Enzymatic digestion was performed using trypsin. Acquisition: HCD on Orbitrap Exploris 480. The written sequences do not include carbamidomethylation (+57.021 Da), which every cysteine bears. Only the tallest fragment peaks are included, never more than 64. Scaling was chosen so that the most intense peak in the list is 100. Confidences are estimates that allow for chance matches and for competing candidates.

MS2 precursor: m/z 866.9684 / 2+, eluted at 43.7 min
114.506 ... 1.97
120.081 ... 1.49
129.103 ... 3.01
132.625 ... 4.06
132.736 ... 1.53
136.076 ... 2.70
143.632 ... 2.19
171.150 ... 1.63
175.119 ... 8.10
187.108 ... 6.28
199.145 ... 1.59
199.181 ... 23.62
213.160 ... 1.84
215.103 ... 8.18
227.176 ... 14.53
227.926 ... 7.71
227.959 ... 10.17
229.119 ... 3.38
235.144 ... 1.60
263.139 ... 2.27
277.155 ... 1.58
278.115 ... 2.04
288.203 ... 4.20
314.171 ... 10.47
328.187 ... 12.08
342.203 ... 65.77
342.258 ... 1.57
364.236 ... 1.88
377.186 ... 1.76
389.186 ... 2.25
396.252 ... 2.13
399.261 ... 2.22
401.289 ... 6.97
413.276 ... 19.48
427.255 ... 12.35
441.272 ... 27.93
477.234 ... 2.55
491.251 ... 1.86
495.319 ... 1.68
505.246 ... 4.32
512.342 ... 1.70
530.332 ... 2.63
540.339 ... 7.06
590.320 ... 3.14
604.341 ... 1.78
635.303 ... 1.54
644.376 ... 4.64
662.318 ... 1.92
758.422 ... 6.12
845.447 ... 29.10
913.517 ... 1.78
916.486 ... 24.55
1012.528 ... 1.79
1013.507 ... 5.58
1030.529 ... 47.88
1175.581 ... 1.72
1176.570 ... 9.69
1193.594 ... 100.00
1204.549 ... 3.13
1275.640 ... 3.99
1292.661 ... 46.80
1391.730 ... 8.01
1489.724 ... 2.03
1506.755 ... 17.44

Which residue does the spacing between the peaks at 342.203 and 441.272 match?
A residue mass of 99.068, that of valine (V), matches the observed gap of 99.069.

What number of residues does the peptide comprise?
Residue count: 15.

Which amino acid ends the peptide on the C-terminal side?
Arginine, written R.

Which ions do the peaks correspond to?
m/z 175.119: y1 +R
m/z 288.203: y2 +I
m/z 401.289: y3 +L
m/z 530.332: y4 +E
m/z 644.376: y5 +N
m/z 758.422: y6 +N
m/z 845.447: y7 +S
m/z 916.486: y8 +A
m/z 1030.529: y9 +N
m/z 1193.594: y10 +Y
m/z 1292.661: y11 +V
m/z 1391.730: y12 +V
m/z 1506.755: y13 +D
m/z 227.176: b2 +II
m/z 342.203: b3 +D
m/z 441.272: b4 +V
m/z 540.339: b5 +V
m/z 1012.528: y9-H2O
m/z 1013.507: y9-NH3
m/z 1175.581: y10-H2O
m/z 1176.570: y10-NH3
m/z 1275.640: y11-NH3
m/z 1489.724: y13-NH3
m/z 199.181: a2
m/z 413.276: a4
m/z 512.342: a5
m/z 171.150: internal-VV-CO
m/z 187.108: internal-DV-CO
m/z 199.145: internal-VV
m/z 215.103: internal-DV
m/z 229.119: internal-ID
m/z 235.144: internal-VY-CO
m/z 263.139: internal-VY
m/z 278.115: internal-YN
m/z 314.171: internal-DVV
m/z 328.187: internal-IDV
m/z 427.255: internal-IDVV
m/z 477.234: internal-DVVY
m/z 136.076: Imm-Y

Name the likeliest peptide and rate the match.
IIDVVYNASNNELIR
Assignment confidence: 0.99

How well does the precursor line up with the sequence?
The mass error is +3.9 ppm, as the calculated m/z is 866.9651.